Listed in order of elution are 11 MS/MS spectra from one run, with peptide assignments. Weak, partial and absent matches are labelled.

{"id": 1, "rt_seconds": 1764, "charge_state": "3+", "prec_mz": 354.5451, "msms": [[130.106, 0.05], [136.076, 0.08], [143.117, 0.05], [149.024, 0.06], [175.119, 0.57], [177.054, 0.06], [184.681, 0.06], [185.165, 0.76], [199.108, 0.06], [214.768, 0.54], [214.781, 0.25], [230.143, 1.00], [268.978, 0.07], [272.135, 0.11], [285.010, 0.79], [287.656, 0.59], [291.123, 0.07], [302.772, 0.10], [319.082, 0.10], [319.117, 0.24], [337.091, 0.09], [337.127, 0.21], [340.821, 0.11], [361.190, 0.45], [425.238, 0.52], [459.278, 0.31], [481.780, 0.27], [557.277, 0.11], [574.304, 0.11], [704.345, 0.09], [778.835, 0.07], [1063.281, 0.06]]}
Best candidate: VIKFN(deam)AGRR
Assignment confidence: 0.99
Peak labels: y1 175.119, a2 185.165, y4++ 230.143, y5++ 287.656, y6++ 361.190, y7++ 425.238, y4 459.278, y8++ 481.780, y5-NH3 557.277, y5 574.304, y6-NH3 704.345

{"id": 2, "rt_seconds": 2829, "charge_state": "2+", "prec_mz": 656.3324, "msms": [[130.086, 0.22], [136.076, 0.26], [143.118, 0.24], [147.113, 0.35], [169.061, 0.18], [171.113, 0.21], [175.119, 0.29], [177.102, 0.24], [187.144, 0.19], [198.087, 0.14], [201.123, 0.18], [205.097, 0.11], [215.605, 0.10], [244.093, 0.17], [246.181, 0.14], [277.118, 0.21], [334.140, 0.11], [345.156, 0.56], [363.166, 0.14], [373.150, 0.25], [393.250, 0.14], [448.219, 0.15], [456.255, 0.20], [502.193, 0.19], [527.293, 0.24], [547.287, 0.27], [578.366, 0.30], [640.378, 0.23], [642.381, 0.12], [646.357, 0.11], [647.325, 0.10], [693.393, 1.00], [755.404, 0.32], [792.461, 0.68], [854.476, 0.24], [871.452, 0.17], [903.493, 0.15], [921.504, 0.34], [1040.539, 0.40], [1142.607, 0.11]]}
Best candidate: EGGFEVN(deam)GKFVK
Assignment confidence: 0.99
Peak labels: y1-NH3 130.086, y1 147.113, b2-H2O 169.061, internal GF-CO 177.102, internal GF 205.097, b3 244.093, y2 246.181, internal FE 277.118, internal GFE 334.140, b4-H2O 373.150, y3 393.250, internal N(deam)GKF 448.219, b5-H2O 502.193, y5 578.366, p-H2O++ 647.325, y6 693.393, y7 792.461, y8-H2O 903.493, y8 921.504

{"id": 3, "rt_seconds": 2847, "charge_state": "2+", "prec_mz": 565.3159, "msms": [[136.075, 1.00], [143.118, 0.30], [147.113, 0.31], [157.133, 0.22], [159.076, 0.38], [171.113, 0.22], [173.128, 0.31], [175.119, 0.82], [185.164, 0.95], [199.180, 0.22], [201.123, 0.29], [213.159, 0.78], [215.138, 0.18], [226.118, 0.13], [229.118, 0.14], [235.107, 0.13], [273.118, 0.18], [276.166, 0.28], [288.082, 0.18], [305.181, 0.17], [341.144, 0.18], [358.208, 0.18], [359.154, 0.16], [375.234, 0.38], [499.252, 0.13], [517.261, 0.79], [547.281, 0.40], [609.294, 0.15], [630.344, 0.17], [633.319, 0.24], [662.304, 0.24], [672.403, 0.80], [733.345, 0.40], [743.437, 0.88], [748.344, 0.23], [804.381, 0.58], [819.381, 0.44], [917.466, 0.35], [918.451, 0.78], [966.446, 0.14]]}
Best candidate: SAGGIIIPDSAK picked at isotope +1
Assignment confidence: 0.99
Peak labels: y1 147.113, b2 159.076, y2-NH3 201.123, b4 273.118, y3 305.181, y5-H2O 499.252, y5 517.261, y6 630.344

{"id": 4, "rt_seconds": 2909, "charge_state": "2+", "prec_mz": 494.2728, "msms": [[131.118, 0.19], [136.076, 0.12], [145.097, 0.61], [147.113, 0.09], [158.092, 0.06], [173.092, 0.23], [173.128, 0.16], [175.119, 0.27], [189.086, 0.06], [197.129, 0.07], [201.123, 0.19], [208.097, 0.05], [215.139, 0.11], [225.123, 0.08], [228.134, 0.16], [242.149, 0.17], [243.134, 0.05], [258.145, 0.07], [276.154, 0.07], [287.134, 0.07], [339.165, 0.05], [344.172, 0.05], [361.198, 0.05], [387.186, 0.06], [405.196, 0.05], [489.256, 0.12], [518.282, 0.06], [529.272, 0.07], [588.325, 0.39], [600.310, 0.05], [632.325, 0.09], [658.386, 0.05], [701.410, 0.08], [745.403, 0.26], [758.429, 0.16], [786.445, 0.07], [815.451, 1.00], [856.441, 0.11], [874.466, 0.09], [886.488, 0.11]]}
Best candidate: LQ(deam)LNLEEK
Assignment confidence: 0.90
Other candidates: LQLNLEEK picked at isotope +1 (prob. 0.05)
Peak labels, taking the likeliest candidate: y1 147.113, a2 215.139, b2-H2O 225.123, b2 243.134, y2-H2O 258.145, y2 276.154, y3-H2O 387.186, y3 405.196, y4 518.282, y5 632.325, y6 745.403, y7-H2O 856.441

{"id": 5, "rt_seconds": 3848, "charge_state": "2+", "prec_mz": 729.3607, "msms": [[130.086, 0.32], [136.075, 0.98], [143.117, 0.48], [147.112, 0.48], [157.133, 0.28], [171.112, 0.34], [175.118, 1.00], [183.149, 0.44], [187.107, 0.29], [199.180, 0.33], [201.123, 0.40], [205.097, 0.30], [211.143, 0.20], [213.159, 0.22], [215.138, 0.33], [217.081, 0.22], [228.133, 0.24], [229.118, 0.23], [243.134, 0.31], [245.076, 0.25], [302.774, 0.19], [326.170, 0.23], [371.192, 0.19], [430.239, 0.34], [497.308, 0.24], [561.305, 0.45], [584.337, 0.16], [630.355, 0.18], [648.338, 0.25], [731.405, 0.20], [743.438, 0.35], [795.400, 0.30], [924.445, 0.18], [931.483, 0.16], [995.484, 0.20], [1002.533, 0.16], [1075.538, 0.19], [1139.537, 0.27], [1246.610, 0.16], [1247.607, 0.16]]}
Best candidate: FGLGSAEFSPAM(ox)VK picked at isotope +1
Assignment confidence: 0.80
Other candidates: FGLGSAEFSP(ox)AMVK picked at isotope +1 (prob. 0.15)
Peak labels, taking the likeliest candidate: y1-NH3 130.086, y1 147.112, b2 205.097, internal GLG 228.133, y5-CH4SO 497.308, y5 561.305, y6-CH4SO 584.337, y6 648.338, y7-CH4SO 731.405, y7 795.400, y8 924.445, y9-CH4SO 931.483, y9 995.484, y11-CH4SO 1075.538, y11 1139.537, b13-CH4SO 1246.610, b13-CH4SO 13C 1247.607

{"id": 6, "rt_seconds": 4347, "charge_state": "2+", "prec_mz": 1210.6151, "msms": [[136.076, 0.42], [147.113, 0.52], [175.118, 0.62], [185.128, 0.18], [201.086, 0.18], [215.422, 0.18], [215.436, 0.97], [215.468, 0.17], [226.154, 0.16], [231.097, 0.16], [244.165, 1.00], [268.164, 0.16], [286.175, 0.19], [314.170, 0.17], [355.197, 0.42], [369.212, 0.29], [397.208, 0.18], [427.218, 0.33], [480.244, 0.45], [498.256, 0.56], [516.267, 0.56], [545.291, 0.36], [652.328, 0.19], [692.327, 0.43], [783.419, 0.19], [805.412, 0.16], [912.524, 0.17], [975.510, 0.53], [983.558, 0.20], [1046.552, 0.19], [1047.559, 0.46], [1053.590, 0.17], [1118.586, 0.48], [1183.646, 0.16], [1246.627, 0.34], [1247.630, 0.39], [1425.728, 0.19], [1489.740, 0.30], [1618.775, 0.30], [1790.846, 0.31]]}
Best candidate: ALTTELTAEN(deam)QEAAGLIM(ox)TAEPK picked at isotope +1
Assignment confidence: 0.65
Other candidates: ALTTELTAENQ(deam)EAAGLIM(ox)TAEPK picked at isotope +1 (prob. 0.20)
Peak labels, taking the likeliest candidate: y1 147.113, b2 185.128, internal AE 201.086, y2-H2O 226.154, internal TE 231.097, y2 244.165, b3-H2O 268.164, b3 286.175, y3-H2O 355.197, b4-H2O 369.212, y4-NH3 427.218, b5-H2O 498.256, b5 516.267, y5 545.291, y6 692.327, b8-H2O 783.419, y7 805.412, y9 975.510, y10 1046.552, y10 13C 1047.559, y11-CH4SO 1053.590, y12 1246.627, y12 13C 1247.630, y14-CH4SO 1425.728, y15 1618.775, y17 1790.846

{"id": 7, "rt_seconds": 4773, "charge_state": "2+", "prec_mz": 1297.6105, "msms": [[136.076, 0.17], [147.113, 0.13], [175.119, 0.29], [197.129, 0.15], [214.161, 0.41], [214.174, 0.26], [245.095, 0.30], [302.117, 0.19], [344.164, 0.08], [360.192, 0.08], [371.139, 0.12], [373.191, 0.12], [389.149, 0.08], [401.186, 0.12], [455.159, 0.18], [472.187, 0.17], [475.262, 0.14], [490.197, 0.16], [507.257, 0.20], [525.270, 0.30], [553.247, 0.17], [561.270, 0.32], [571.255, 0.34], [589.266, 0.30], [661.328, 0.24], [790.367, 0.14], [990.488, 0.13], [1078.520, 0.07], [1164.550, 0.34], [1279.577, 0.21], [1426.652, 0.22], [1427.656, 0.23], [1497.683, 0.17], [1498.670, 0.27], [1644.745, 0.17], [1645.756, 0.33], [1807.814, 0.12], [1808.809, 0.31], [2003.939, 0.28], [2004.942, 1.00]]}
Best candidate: TSGPM(ox)VPVYFAFDSSSIEGEQTAR picked at isotope +2
Assignment confidence: 0.90
Other candidates: TSGP(ox)MVPVYFAFDSSSIEGEQTAR picked at isotope +2 (prob. 0.10)
Peak labels, taking the likeliest candidate: Y immonium 136.076, y1 175.119, internal VP 197.129, internal PM(ox) 245.095, internal GPM(ox) 302.117, internal PM(ox)V 344.164, internal PVY 360.192, internal SGPM(ox) 389.149, internal GPM(ox)V 401.186, b5-H2O 472.187, y4 475.262, b5 490.197, internal PVYF 507.257, b6-CH4SO 525.270, a6 561.270, b6-H2O 571.255, b6 589.266, y6 661.328, y7 790.367, y9 990.488, y11 1164.550, y12 1279.577, y13 1426.652, y13 13C 1427.656, y14 1497.683, y15 1644.745, y15 13C 1645.756, y16 1807.814, y16 13C 1808.809, y18 2003.939, y18 13C 2004.942

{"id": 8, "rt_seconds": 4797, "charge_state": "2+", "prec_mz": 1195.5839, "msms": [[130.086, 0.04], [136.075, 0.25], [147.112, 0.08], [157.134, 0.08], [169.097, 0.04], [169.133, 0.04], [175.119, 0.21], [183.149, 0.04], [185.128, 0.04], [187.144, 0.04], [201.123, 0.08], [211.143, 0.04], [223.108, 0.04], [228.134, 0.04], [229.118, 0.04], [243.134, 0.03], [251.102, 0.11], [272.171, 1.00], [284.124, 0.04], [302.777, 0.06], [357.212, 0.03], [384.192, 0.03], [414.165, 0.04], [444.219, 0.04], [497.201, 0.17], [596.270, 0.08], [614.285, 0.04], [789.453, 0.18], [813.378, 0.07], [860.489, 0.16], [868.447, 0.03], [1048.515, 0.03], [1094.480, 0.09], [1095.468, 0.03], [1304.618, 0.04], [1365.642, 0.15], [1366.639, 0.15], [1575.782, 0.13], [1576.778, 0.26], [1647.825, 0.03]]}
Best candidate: SYYTVQAPIPGYGTLAFDGDPR picked at isotope +2
Assignment confidence: 0.90
Peak labels: Y immonium 136.075, internal LA-CO 157.134, internal AP 169.097, y1 175.119, internal PI-CO 183.149, internal LA 185.128, internal TV 201.123, internal PI 211.143, a2 223.108, internal VQ 228.134, b2 251.102, y2 272.171, b3 414.165, y4 444.219, b4-H2O 497.201, b5-H2O 596.270, b5 614.285, b7 813.378, y13 1365.642, y13 13C 1366.639, y15 1575.782, y15 13C 1576.778

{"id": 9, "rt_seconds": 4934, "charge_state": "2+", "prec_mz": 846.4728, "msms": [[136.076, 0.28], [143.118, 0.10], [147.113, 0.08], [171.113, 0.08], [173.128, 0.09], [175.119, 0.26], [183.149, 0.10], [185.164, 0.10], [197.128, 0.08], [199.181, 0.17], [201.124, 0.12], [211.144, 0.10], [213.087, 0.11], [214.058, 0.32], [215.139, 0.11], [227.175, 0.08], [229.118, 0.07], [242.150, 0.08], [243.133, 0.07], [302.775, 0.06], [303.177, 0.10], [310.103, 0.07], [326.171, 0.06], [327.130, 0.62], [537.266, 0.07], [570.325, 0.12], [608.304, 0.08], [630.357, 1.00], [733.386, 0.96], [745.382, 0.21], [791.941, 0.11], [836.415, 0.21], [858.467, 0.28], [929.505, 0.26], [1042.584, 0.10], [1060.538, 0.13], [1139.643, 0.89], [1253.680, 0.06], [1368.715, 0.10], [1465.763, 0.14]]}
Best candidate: LLPN(deam)NPLALDPLGTSR
Assignment confidence: 0.85
Other candidates: LLPNN(deam)PLALDPLGTSR (prob. 0.05)
Peak labels, taking the likeliest candidate: internal LG-CO 143.118, internal LG 171.113, y1 175.119, internal LP-CO 183.149, a2 199.181, internal LD-CO 201.124, internal LP 211.144, internal PN(deam) 213.087, b2 227.175, internal LD 229.118, internal LPN(deam) 326.171, internal PN(deam)N 327.130, internal PN(deam)NPL 537.266, y11++ 570.325, internal PN(deam)NPLA 608.304, y6 630.357, y14++ 733.386, y7 745.382, y8 858.467, y9 929.505, y10 1042.584, y11 1139.643, y12 1253.680, y13 1368.715, y14 1465.763

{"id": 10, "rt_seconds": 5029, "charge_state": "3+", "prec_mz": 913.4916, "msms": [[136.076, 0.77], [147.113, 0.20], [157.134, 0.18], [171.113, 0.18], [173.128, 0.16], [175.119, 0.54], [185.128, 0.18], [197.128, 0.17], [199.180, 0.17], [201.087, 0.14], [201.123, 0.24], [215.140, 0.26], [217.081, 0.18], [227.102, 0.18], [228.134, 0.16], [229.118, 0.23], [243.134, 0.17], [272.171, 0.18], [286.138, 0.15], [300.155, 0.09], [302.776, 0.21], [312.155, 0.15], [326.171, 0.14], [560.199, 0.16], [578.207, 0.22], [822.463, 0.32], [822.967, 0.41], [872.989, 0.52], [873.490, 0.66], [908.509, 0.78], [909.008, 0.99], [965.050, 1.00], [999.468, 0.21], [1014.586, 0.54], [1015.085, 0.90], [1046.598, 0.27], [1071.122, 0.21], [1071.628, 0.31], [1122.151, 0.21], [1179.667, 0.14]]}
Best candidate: ESYDTLVLATGSSPLRPPIPGIEAPR picked at isotope +2
Assignment confidence: 0.90
Peak labels: Y immonium 136.076, internal LA-CO 157.134, internal GI 171.113, y1 175.119, internal LA 185.128, internal TL-H2O 197.128, internal EA 201.087, internal TL 215.140, b2 217.081, internal IE 243.134, y2 272.171, internal GIE 300.155, b5-H2O 578.207, y16++ 822.463, y16++ 13C 822.967, y17++ 872.989, y17++ 13C 873.490, y18++ 908.509, y18++ 13C 909.008, y19++ 965.050, y20++ 1014.586, y20++ 13C 1015.085, y10 1046.598, y21++ 1071.122, y21++ 13C 1071.628

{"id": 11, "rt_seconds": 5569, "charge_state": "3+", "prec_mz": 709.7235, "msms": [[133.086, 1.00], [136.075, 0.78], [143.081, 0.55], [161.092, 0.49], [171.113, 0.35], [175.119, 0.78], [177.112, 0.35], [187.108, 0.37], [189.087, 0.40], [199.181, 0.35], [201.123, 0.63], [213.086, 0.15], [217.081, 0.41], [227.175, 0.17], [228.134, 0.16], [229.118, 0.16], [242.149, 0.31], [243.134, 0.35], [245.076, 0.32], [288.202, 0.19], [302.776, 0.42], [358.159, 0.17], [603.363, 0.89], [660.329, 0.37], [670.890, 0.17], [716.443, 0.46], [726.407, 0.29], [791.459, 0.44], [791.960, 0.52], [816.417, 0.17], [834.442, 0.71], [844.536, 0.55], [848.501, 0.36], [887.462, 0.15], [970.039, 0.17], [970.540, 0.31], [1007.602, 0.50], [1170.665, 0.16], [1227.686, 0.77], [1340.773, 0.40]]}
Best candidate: STNEILQ(deam)LGYYKLPIFAR
Assignment confidence: 0.55
Other candidates: STN(deam)EILQLGYYKLPIFAR (prob. 0.35)
Peak labels, taking the likeliest candidate: Y immonium 136.075, a2 161.092, internal LG 171.113, y1 175.119, b2 189.087, internal IL-CO 199.181, internal IL 227.175, internal EI 243.134, y5 603.363, y11++ 670.890, y6 716.443, y13++ 791.960, y7 844.536, y14++ 848.501, y16++ 970.039, y16++ 13C 970.540, y8 1007.602, y9 1170.665, y10 1227.686, y11 1340.773

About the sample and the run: Protein cleavage by trypsin. What were the spectra measured on? Q Exactive.